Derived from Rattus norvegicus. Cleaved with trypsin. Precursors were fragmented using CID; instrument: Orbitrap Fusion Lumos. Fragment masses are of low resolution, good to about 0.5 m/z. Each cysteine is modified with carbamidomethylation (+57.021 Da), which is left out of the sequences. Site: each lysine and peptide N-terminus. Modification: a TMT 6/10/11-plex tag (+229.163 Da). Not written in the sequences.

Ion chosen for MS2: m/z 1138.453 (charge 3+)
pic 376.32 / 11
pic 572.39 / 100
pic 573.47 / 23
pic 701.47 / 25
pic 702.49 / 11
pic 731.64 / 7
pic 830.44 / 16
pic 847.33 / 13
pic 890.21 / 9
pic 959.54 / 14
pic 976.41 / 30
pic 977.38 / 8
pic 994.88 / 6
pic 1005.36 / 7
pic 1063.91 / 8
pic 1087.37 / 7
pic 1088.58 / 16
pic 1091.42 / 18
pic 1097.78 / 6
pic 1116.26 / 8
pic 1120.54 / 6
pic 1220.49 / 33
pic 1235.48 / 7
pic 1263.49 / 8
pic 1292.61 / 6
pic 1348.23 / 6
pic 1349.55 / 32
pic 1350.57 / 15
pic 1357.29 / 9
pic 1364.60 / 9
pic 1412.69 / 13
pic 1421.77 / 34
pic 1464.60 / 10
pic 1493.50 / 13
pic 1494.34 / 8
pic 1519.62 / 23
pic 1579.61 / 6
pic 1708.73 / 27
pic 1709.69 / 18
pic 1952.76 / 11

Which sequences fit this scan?
* EDEDEEDEEDDEDEDEEEEEEPVK - 99%

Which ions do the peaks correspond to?
y1	376.32
y3	572.39
y3 M+1	573.47
y4	701.47
y4 M+1	702.49
y10 2+	731.64
y5	830.44
b5	847.33
y6	959.54
b6	976.41
b6 M+1	977.38
y7	1088.58
b7	1091.42
y16 2+	1097.78
b8	1220.49
b19 2+	1292.61
b20-H2O 2+	1348.23
b9	1349.55
b9 M+1	1350.57
b20 2+	1357.29
b21-H2O 2+	1412.69
b21 2+	1421.77
b10	1464.60
b11	1579.61
b12	1708.73
b12 M+1	1709.69
b14	1952.76

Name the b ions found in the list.
b5, b6, b7, b8, b9, b10, b11, b12, b14, b19, b20 and b21.